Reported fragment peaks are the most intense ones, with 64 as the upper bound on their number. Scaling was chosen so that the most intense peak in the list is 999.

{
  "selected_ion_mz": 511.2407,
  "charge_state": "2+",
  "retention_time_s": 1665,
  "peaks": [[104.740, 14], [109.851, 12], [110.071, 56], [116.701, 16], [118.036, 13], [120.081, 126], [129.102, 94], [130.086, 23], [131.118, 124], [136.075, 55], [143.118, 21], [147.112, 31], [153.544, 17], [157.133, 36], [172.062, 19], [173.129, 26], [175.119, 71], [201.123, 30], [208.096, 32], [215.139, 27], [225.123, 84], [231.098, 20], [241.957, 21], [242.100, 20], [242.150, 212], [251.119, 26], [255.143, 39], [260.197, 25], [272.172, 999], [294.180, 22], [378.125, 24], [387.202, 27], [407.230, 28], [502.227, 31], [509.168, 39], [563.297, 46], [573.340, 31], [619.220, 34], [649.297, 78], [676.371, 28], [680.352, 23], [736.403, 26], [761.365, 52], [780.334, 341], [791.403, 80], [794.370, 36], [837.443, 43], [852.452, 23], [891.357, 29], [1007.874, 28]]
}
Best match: LQMFDDPR (prob. 99%)
Modifications: none | Elemental formula: C44H68N12O14S | Calculated monoisotopic mass: 1020.4699 Da | Precursor mass error: -3.0 ppm | Protein match: Kinesin-like protein KIF11 (KIF11, P52732) | Neutral mass: 1020.467 Da | Order not fixed by the main ion series: L1-Q2
Peak identities: y1 (175.12), y2 (272.17), y3 (387.20), y4 (502.23), y5 (649.30), y6 (780.33), b2 (242.15), y2-NH3 (255.14), b2-NH3 (225.12), internal MFDD (509.17), imm F (120.08)

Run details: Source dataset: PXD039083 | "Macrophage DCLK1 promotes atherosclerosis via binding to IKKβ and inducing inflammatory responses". Organism: Homo sapiens. Protease used: trypsin. The peptide ions were fragmented by HCD; the mass spectrometer was Q Exactive Plus.